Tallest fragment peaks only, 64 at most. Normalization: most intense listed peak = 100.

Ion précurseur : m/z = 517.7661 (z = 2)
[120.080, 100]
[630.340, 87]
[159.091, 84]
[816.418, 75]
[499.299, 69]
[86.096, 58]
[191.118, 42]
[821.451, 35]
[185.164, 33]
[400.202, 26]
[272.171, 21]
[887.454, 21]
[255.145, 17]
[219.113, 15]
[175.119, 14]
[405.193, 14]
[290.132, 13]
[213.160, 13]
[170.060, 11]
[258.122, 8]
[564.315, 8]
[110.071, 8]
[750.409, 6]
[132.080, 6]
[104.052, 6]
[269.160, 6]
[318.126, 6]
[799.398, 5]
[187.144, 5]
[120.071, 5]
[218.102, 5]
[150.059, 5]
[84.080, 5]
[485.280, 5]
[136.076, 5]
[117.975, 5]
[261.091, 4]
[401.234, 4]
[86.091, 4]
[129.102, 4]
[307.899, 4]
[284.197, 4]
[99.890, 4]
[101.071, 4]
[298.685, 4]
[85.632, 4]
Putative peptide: FAWMVQPR
Estimated confidence: 99%
Other candidates: none in contention
Mods: none
Theoretical neutral mass: 1033.5168 Da
Mass error: +0.9 ppm
Matched intensity: 71%
Bonds covered: 6 of 7
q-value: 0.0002
Source protein: Mitochondrial pyruvate carrier 1 (MPC1, Q949R9)
Measured neutral mass: 1033.518 Da
Residues the ladder does not order: V5-Q6
Fragment annotation:
Imm-Q: 101.07
Imm-M: 104.05
Imm-F: 120.08
Imm-W: 159.09
y1: 175.12
a2: 191.12
b2: 219.11
y2-17: 255.15
internal AW: 258.12
y2: 272.17
internal WM-28: 290.13
internal WM: 318.13
y6-17^2+: 400.20
b3: 405.19
y4: 499.30
y5: 630.34
y6-17: 799.40
y6: 816.42
y7: 887.45

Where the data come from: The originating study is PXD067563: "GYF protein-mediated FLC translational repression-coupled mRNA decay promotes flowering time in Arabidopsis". In terms of species, the sample is from Arabidopsis thaliana. Sample details: material: seedlings; time: 1 week old; genotype: gyf-1 complemented with pGYF1-GYF1-GFP; treatment: GFP-Trap pull-down; extract: GFP-Trap immunoprecipitate, on-bead digest. Digestion: trypsin. Spectra were acquired by HCD fragmentation; the instrument was Orbitrap Eclipse.